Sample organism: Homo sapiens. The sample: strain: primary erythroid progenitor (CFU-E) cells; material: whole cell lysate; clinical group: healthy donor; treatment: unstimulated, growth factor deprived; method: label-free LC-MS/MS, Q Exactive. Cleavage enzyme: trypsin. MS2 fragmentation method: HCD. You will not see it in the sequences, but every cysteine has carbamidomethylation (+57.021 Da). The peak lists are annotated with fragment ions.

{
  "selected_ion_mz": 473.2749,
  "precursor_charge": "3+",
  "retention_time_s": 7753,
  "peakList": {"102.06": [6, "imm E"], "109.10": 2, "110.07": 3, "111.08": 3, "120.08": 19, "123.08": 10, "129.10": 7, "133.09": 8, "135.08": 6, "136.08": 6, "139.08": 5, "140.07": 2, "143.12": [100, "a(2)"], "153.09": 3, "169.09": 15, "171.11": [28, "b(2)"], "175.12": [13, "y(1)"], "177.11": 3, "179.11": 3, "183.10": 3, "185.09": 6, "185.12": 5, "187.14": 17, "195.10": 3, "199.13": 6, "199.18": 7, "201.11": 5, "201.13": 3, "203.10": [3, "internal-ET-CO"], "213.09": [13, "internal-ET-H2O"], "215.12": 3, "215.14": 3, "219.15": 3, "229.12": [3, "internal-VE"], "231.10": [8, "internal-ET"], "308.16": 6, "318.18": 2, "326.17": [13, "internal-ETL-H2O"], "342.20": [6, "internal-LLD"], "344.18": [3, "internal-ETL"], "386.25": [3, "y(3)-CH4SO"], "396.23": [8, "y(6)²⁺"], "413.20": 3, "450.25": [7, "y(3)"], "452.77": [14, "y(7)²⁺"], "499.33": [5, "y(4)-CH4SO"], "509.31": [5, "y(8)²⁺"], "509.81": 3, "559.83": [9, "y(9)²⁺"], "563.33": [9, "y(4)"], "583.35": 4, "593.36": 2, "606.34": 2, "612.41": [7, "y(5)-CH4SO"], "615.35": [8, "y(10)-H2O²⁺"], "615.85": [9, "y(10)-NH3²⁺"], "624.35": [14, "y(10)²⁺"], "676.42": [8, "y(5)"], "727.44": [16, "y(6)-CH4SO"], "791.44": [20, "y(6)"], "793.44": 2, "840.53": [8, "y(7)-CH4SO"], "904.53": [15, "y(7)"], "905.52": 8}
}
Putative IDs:
1) AVETLLDLIM[Oxidation]KR [0.99]
Modifications: oxidation on M10
Elemental formula: C62H112N16O19S
Calculated mass: 1416.8010 Da
Explained intensity: 65%
Protein match: Ras-related protein Rab-27B (RAB27B, O00194)
Residues: 173-184
Species: Homo sapiens
Order taken from the database: A1-V2, M10-K11